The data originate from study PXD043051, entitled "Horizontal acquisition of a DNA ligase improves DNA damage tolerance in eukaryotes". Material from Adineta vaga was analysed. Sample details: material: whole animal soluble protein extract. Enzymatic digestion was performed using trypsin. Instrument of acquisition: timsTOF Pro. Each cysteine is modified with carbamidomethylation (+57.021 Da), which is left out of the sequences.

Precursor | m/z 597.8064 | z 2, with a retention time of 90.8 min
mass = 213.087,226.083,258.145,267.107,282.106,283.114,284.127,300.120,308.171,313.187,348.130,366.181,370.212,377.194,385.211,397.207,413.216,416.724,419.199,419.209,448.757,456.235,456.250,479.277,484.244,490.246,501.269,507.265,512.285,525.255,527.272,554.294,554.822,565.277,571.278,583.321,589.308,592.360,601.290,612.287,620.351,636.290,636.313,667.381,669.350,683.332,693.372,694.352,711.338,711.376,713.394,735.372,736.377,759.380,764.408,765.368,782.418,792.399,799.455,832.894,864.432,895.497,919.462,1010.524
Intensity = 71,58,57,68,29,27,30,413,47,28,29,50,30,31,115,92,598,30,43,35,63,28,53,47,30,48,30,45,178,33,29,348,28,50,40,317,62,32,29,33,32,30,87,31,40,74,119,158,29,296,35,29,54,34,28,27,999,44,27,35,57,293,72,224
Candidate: SPDIAQAVHEK
Probability: 99%
Error: -4.9 ppm; Explained intensity: 74%; Neutral mass: 1193.598 Da; Stretches of unproven order: I4-A5, E10-K11
Peaks accounted for: 213.087 is internal-PD | 258.145 is y2-H2O | 267.107 is internal-HE | 282.106 is b3-H2O | 300.120 is b3 | 308.171 is internal-AVH | 313.187 is internal-IAQ | 370.212 is internal-AQAV | 397.207 is internal-PDIA | 413.216 is y3 | 484.244 is b5 | 512.285 is y4 | 554.294 is y10^2+ | 583.321 is y5 | 612.287 is b6 | 683.332 is b7 | 693.372 is y6-H2O | 694.352 is y6-NH3 | 711.376 is y6 | 764.408 is b8-H2O | 765.368 is b8-NH3 | 782.418 is b8 | 895.497 is y8 | 919.462 is b9 | 1010.524 is y9